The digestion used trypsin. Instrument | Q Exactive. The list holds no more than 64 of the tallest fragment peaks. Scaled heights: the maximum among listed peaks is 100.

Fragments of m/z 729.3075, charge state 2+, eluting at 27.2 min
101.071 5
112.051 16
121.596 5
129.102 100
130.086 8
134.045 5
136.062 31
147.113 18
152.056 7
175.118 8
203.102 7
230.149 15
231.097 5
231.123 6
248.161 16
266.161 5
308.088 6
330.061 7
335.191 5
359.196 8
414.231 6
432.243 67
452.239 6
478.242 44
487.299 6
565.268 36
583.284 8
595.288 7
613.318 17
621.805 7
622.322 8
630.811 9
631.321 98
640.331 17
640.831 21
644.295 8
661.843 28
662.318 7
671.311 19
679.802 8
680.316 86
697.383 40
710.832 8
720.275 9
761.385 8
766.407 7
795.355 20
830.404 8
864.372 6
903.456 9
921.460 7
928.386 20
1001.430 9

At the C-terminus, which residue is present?
The residue is lysine (K).

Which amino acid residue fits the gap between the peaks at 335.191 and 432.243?
The spacing comes out at 97.052. That corresponds to proline (P), residue mass 97.053.

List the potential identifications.
TEKHS[Phospho]PVS[Phospho]PSTK
Posterior probability: 0.99

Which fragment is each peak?
129.102 y1-H2O, 130.086 y1-NH3, 147.113 y1, 203.102 a2, 230.149 y2-H2O, 231.097 b2, 248.161 y2, 266.161 KH internal, 335.191 y3, 359.196 b3, 414.231 y4-H2O, 432.243 y4, 478.242 b4-H2O, 565.268 b5-H3PO4, 662.318 b6-H3PO4, 680.316 prec-H3PO4^2+, 697.383 y7-H3PO4, 761.385 b7-H3PO4, 795.355 y7, 864.372 y8-H3PO4, 928.386 b8-H3PO4, 1001.430 y9-H3PO4

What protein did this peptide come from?
Ankyrin 2 (ANK2, F7H4E8, Macaca mulatta), residues 1871 to 1882 (shared; other genes: 1).

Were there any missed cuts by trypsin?
n = 1; after K3.

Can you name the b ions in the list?
b2 and b3.

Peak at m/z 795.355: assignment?
Ion: y7. m/z: 795.355. Corresponds to the last 7 residues (PVSPSTK), charge 1+.